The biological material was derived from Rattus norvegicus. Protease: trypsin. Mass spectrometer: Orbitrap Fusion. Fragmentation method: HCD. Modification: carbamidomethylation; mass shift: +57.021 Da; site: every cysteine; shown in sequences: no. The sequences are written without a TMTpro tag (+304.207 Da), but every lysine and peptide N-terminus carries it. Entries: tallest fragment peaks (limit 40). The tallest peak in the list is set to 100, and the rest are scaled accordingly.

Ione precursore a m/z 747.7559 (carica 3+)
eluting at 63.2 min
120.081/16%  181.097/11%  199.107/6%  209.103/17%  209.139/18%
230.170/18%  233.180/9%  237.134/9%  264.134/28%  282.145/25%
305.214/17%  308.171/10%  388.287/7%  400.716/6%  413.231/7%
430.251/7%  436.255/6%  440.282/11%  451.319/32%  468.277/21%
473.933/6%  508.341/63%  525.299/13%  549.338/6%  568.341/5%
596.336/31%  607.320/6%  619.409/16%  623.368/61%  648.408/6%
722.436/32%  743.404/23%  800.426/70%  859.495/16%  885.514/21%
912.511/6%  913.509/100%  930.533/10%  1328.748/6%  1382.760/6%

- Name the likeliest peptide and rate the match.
  YGAFGLPTTVAHVDGK
How sure: very strong
Lower-ranked matches: none close

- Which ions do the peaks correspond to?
  120.081  immonium F
181.097  internal PT-H2O
199.107  internal PT
209.103  internal AH
209.139  internal HV-CO
237.134  internal HV
305.214  whole tag
308.171  internal VAH
430.251  y5++
440.282  a1+
451.319  y1+
468.277  b1+
508.341  y2+
525.299  b2+
568.341  a3+
596.336  b3+
607.320  internal PTTVAH
623.368  y3+
722.436  y4+
743.404  b4+
800.426  b5+
859.495  y5+
885.514  a6+
913.509  b6+
930.533  y6+
1328.748  y10+
1382.760  b11+

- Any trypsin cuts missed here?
  There are none.

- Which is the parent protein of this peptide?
  Glutathione S-transferase kappa 1 (Gstk1, P24473), residues 178 to 193.

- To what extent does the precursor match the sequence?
  +0.4 ppm, based on a calculated m/z of 747.7556.